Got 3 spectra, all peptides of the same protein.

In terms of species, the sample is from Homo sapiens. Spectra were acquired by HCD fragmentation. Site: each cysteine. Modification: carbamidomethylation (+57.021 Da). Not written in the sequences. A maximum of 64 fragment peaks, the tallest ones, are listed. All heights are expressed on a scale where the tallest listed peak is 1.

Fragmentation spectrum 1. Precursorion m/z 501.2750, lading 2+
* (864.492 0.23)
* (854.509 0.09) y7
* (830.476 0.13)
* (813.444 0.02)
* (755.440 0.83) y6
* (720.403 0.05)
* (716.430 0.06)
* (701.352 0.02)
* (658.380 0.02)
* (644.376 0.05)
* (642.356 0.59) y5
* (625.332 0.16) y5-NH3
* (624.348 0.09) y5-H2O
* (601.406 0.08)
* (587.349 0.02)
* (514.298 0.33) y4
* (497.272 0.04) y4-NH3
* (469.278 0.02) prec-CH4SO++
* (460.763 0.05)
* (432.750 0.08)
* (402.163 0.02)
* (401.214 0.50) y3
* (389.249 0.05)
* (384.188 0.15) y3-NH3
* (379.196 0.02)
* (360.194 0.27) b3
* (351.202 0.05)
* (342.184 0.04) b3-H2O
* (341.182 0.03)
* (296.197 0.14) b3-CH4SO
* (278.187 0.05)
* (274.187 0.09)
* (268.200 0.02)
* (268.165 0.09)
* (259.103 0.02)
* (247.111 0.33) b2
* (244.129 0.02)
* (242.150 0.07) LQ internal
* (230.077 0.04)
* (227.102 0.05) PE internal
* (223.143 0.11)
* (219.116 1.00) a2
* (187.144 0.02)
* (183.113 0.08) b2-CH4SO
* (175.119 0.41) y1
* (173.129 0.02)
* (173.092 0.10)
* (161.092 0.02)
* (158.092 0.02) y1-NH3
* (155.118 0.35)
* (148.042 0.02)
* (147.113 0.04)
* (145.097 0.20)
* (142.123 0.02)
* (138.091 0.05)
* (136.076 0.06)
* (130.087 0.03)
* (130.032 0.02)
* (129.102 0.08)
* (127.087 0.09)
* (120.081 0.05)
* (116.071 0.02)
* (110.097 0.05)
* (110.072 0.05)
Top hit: M[+15.9949]VLQLPER
Reliability: very strong

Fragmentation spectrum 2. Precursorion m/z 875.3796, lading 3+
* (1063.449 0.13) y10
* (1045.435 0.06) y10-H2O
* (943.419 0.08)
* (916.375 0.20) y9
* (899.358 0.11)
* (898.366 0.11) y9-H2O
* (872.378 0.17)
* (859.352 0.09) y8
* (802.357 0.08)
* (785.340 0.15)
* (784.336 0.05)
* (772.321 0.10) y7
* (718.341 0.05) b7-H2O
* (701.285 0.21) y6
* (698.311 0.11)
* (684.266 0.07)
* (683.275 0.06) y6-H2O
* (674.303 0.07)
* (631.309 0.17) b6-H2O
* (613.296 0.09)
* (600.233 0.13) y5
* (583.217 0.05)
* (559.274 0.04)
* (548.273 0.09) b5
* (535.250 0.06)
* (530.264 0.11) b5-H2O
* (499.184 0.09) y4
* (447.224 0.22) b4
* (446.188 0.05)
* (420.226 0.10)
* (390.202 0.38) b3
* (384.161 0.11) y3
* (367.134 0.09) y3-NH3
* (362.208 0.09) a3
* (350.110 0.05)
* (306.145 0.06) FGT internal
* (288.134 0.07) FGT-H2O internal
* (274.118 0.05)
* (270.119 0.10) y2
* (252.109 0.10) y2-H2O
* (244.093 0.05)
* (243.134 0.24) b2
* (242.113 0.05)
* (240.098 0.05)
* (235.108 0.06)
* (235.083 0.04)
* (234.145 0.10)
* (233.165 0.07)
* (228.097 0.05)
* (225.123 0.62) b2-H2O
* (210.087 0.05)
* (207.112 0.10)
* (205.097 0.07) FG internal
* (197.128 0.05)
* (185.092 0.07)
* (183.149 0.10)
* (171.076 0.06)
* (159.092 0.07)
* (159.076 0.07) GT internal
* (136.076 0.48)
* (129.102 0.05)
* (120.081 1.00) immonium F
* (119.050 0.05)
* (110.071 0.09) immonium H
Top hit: [+42.0106]-SLFGTTSGFGTSGTSMFGSATTDNHN
Reliability: very strong

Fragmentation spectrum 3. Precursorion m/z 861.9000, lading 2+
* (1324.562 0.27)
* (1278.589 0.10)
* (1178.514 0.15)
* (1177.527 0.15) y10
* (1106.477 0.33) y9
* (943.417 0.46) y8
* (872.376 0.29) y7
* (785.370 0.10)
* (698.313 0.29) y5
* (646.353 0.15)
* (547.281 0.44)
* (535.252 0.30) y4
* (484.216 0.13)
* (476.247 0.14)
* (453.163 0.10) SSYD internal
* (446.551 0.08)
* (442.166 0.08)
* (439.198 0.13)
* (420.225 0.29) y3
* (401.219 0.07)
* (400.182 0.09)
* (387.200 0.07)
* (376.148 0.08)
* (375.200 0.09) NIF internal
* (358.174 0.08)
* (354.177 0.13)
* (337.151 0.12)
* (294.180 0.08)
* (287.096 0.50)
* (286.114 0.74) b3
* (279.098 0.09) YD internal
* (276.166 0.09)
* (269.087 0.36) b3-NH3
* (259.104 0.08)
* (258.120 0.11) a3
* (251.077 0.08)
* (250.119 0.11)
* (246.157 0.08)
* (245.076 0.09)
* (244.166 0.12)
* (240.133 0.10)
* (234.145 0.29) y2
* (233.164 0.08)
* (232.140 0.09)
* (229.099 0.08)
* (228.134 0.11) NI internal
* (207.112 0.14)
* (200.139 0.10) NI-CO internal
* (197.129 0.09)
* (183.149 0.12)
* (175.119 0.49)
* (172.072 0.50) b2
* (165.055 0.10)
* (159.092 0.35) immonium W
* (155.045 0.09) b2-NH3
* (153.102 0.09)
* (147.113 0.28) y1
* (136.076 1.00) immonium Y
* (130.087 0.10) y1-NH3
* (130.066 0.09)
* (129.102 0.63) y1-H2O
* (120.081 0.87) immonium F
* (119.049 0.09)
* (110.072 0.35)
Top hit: NGNIFAYASSYDWSK
Reliability: strong

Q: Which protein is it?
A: mRNA export factor RAE1 (RAE1, P78406).

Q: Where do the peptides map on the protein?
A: SLFGTTSGFGTSGTSMFGSATTDNHN (2-27), MVLQLPER (165-172), NGNIFAYASSYDWSK (326-340).

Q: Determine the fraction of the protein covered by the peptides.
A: 13% of the sequence (49 out of 368 residues).